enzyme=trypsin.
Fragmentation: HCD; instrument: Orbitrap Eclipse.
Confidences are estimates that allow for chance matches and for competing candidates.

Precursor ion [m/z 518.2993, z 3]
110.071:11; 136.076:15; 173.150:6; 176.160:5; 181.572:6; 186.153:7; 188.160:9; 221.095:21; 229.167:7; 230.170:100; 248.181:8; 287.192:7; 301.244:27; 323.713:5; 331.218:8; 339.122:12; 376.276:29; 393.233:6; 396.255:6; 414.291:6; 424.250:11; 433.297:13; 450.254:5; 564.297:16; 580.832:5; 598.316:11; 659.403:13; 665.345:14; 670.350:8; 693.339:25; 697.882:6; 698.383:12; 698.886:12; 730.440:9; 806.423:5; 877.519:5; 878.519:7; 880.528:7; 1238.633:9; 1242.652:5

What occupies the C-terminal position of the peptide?
K = lysine.

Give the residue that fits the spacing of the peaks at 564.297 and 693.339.
For a gap of 129.042, the match is glutamate (E), with residue mass 129.043.

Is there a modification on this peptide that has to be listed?
Yes, modified as follows: a TMT 6/10/11-plex tag on the N-terminus and a TMT 6/10/11-plex tag on K10.

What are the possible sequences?
(tmt)-YGNELAGSRK(tmt)
Certainty: 99%

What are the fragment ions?
376.276 → y1
580.832 → y9(2+)
393.233 → b1
450.254 → b2
564.297 → b3
693.339 → b4
806.423 → b5
659.403 → y4-NH3
730.440 → y5-NH3
665.345 → a4
136.076 → imm. Y
230.170 → whole tag